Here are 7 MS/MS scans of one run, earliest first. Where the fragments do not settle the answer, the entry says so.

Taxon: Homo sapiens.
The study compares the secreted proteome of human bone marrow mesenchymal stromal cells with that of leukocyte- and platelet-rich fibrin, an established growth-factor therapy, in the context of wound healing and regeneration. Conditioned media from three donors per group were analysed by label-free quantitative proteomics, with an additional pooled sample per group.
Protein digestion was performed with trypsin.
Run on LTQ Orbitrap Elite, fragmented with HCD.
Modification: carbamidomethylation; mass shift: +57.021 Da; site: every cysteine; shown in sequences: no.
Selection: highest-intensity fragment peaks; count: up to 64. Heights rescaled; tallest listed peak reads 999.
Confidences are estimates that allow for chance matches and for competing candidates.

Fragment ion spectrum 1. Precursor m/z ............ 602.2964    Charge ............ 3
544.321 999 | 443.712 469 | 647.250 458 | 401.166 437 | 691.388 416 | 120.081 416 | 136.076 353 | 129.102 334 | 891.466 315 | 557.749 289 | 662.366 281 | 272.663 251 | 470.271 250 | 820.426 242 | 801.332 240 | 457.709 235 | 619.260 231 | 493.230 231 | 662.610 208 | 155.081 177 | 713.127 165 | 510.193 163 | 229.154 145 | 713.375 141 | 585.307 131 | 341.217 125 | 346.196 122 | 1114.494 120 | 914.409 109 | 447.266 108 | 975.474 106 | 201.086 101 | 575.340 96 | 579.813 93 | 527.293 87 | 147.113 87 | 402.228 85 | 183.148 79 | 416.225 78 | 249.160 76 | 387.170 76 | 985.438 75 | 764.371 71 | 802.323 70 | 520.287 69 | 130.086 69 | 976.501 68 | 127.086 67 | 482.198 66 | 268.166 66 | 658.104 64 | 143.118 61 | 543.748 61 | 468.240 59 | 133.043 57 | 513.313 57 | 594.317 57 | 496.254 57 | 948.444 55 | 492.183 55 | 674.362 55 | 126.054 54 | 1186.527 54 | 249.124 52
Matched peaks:
* 147.113 = y1 +K
* 447.266 = y4 +SRG
* 544.321 = y5 +P
* 272.663 = y5++
* 691.388 = y6 +F
* 346.196 = y6++
* 820.426 = y7 +E
* 891.466 = y8 +A
* 579.813 = y11++ +PGI
* 510.193 = b5
* 647.250 = b6 +H
* 801.332 = b8 +PG
* 401.166 = b8++
* 914.409 = b9 +I
* 457.709 = b9++
* 985.438 = b10 +A
* 493.230 = b10++
* 1114.494 = b11 +E
* 557.749 = b11++
* 129.102 = y1-H2O
* 130.086 = y1-NH3
* 527.293 = y5-NH3
* 674.362 = y6-NH3
* 492.183 = b5-H2O
* 482.198 = a5
* 619.260 = a6
* 127.086 = internal PG-CO
* 155.081 = internal PG
* 201.086 = internal AE
* 268.166 = internal PGI
* 120.081 = imm F
Best candidate: (-18.01)-ESSSHHPGIAEFPSRGK
Probability correct: 75%

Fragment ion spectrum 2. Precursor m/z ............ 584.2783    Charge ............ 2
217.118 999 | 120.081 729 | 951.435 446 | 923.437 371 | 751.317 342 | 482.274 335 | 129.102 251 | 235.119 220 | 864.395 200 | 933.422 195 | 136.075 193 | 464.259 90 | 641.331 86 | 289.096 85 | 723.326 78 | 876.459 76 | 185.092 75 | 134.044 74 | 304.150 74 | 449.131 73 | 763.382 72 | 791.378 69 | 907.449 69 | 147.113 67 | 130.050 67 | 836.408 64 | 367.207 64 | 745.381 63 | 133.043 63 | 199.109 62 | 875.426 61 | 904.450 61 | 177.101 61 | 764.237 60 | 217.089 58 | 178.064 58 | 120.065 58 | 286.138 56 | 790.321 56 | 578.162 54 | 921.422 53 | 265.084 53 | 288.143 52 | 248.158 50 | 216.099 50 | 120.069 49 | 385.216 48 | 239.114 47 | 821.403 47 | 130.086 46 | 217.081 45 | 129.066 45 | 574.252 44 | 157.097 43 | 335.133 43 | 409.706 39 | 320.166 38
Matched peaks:
* 120.065 = y1 +T
* 217.118 = y2 +P
* 304.150 = y3 +S
* 751.317 = b6
* 864.395 = b7 +L
* 951.435 = b8 +S
* 199.109 = y2-H2O
* 286.138 = y3-H2O
* 933.422 = b8-H2O
* 723.326 = a6
* 836.408 = a7
* 923.437 = a8
* 335.133 = internal NGY
* 136.075 = imm Y
Best candidate: MRNGYELSPT
Probability correct: 75%

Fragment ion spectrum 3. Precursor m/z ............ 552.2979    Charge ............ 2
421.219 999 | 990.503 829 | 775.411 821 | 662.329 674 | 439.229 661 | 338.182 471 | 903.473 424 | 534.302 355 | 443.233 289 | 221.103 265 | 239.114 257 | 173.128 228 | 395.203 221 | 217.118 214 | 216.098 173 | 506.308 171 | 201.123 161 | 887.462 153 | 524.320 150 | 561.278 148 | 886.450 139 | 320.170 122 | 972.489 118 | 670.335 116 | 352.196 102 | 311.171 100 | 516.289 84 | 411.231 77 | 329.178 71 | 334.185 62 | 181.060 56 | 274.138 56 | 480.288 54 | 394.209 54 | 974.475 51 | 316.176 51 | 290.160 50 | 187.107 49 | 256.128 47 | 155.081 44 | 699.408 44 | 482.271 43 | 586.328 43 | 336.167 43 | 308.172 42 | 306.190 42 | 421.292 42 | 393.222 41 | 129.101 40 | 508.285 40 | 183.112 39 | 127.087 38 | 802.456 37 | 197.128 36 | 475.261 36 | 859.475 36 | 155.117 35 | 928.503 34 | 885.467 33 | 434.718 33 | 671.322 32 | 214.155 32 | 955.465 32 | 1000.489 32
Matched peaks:
* 217.118 = y2 +PT
* 274.138 = y3 +G
* 561.278 = y5 +RM
* 662.329 = y6 +T
* 775.411 = y7 +L
* 903.473 = y8 +Q
* 990.503 = y9 +S
* 201.123 = b2 +IS
* 329.178 = b3 +Q
* 699.408 = b6 +LTR
* 887.462 = b8 +MG
* 256.128 = y3-H2O
* 885.467 = y8-H2O
* 886.450 = y8-NH3
* 443.233 = y8-H2O++
* 972.489 = y9-H2O
* 183.112 = b2-H2O
* 311.171 = b3-H2O
* 173.128 = a2
* 859.475 = a8
* 127.087 = internal GP-CO
* 155.081 = internal GP
* 216.098 = internal SQ
Best candidate: ISQLTRMGPT
Probability correct: 99%
Calculated monoisotopic mass: 1102.5805 Da | Protein's organism: Homo sapiens | Specificity: one end was not made by the enzyme | Order not fixed by the main ion series: P9-T10

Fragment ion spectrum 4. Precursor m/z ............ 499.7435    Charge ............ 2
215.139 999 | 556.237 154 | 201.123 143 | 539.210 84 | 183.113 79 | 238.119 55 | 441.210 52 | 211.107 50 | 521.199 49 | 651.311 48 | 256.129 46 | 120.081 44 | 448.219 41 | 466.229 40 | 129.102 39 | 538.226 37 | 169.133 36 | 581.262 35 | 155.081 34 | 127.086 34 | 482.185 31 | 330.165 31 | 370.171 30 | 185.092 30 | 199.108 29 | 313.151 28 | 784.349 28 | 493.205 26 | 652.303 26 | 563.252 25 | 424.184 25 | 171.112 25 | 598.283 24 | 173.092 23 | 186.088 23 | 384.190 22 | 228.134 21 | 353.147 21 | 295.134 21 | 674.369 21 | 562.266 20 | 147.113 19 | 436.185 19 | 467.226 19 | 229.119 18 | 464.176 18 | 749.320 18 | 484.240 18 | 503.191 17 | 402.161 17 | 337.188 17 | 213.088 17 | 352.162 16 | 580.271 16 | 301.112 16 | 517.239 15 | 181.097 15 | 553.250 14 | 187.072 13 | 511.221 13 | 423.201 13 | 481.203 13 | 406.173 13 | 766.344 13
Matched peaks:
* 215.139 = y2 +PV
* 330.165 = y3 +D
* 229.119 = b2 +EV
* 484.240 = b5 +GPT
* 598.283 = b6 +N
* 784.349 = b8 +AD
* 211.107 = b2-H2O
* 466.229 = b5-H2O
* 580.271 = b6-H2O
* 581.262 = b6-NH3
* 651.311 = b7-H2O
* 766.344 = b8-H2O
* 201.123 = a2
* 127.086 = internal GP-CO
* 155.081 = internal GP
* 171.112 = internal PT-CO
* 181.097 = internal PT-H2O
* 185.092 = internal DP-CO
* 186.088 = internal NA
* 187.072 = internal AD
* 199.108 = internal PT
* 213.088 = internal DP
* 238.119 = internal GPT-H2O
* 256.129 = internal GPT
* 301.112 = internal NAD
* 313.151 = internal PTN
* 370.171 = internal GPTN
* 384.190 = internal PTNA
* 402.161 = internal TNAD
Best candidate: EVGPTNADPV
Probability correct: 99%
Calculated monoisotopic mass: 997.4716 Da | Protein's organism: Homo sapiens | Specificity: one end was not made by the enzyme | Order not fixed by the main ion series: E1-V2, G3-T5, P9-V10

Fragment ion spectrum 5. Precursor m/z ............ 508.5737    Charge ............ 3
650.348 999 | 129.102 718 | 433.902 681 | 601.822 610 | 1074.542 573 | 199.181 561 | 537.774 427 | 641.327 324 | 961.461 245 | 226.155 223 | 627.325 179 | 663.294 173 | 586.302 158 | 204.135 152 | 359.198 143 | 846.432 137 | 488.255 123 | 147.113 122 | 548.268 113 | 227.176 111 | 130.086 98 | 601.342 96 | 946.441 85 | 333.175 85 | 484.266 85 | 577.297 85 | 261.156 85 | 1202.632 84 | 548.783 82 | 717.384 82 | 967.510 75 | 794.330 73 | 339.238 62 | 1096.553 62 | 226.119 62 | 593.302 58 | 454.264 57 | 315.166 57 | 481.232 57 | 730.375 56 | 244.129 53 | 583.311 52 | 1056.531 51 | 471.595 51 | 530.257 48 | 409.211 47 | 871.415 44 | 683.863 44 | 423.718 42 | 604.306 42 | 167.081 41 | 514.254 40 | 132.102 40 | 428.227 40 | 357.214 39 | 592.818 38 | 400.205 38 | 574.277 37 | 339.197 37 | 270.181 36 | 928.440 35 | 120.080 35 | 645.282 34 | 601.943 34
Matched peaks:
* 147.113 = y1 +K
* 261.156 = y2 +N
* 548.268 = y5 +GTE
* 663.294 = y6 +D
* 794.330 = y7 +M
* 244.129 = b2 +DK
* 357.214 = b3 +L
* 488.255 = b4 +M
* 601.342 = b5 +I
* 730.375 = b6 +E
* 129.102 = y1-H2O
* 130.086 = y1-NH3
* 530.257 = y5-H2O
* 645.282 = y6-H2O
* 226.119 = b2-H2O
Best candidate: DKLMIEMDGTENK
Probability correct: 90%
Calculated monoisotopic mass: 1522.7007 Da | Protein's organism: Homo sapiens | Specificity: one end was not made by the enzyme | Order not fixed by the main ion series: D1-K2, G9-E11

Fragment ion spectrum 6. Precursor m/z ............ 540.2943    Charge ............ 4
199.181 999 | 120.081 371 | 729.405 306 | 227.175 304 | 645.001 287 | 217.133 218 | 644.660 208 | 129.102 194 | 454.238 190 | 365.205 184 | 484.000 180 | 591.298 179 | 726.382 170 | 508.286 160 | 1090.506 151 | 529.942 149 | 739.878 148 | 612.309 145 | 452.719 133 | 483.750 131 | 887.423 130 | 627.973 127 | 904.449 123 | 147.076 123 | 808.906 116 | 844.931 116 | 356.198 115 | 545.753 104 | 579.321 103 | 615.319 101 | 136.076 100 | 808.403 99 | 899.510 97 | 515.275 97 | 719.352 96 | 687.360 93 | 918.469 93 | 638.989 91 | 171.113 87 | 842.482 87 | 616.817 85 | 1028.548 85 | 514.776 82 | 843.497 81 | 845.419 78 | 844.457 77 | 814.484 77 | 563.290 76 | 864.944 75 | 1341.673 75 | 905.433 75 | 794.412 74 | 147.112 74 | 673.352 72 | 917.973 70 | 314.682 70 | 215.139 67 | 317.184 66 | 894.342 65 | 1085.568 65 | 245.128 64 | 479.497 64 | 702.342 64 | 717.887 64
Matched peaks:
* 147.076 = y2 +GA
* 317.184 = y4 +LG
* 454.238 = y5 +H
* 591.298 = y6 +H
* 719.352 = y7 +Q
* 904.449 = y9 +GQ
* 452.719 = y9++
* 1090.506 = y11 +GE
* 545.753 = y11++
* 563.290 = y16+++
* 917.973 = y17++ +F
* 612.309 = y17+++
* 644.660 = y18+++ +P
* 483.750 = y18++++
* 227.175 = b2 +II
* 702.342 = y7-NH3
* 887.423 = y9-NH3
* 844.457 = b15-NH3++
* 199.181 = a2
* 171.113 = internal IG
* 215.139 = internal LT
* 217.133 = internal PF-CO
* 245.128 = internal PF
* 515.275 = internal PFNR
* 729.405 = internal PFNRLT
* 120.081 = imm F
* 484.000 = y18++++ iso1
* 918.469 = y17++ iso1
Best candidate: IIPFNRLTIGEGQQHHLGGA
Probability correct: 99%
Calculated monoisotopic mass: 2157.1443 Da | Protein's organism: Homo sapiens | Specificity: one end was not made by the enzyme | Order not fixed by the main ion series: N5-I9, G10-E11, G12-Q13, L17-G18, G19-A20

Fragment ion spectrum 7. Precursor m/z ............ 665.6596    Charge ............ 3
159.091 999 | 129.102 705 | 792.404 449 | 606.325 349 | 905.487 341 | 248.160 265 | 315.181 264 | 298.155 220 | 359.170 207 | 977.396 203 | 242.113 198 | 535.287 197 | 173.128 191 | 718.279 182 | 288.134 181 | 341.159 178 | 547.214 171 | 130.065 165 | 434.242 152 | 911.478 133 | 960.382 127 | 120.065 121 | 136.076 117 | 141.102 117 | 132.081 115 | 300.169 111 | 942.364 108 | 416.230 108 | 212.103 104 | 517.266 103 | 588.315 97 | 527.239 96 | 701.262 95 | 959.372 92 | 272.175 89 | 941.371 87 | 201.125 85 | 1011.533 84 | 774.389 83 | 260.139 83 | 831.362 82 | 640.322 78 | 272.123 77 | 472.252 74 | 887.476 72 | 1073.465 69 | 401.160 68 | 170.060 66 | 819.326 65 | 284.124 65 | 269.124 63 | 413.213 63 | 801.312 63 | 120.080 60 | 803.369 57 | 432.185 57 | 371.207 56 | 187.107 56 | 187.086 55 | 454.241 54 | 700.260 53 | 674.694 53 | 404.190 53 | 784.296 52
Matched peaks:
* 120.065 = y1 +T
* 248.160 = y2 +K
* 434.242 = y3 +W
* 535.287 = y4 +T
* 606.325 = y5 +A
* 792.404 = y6 +W
* 905.487 = y7 +I
* 977.396 = b10
* 416.230 = y3-H2O
* 588.315 = y5-H2O
* 774.389 = y6-H2O
* 887.476 = y7-H2O
* 242.113 = b3-H2O
* 212.103 = internal PN
* 260.139 = internal TW-CO
* 269.124 = internal PNG
* 272.175 = internal IW-CO
* 288.134 = internal TW
* 300.169 = internal IW
* 315.181 = internal WK
* 341.159 = internal WAT-H2O
* 359.170 = internal WAT
* 371.207 = internal IWA
* 432.185 = internal PNGY
* 472.252 = internal IWAT
* 547.214 = internal PNGYD
* 136.076 = imm Y
* 159.091 = imm W
Best candidate: ASTPNGYDNGIIWATWKT
Probability correct: 90%
Calculated monoisotopic mass: 1993.9534 Da | Protein's organism: Homo sapiens | Specificity: one end was not made by the enzyme | Order not fixed by the main ion series: A1-G10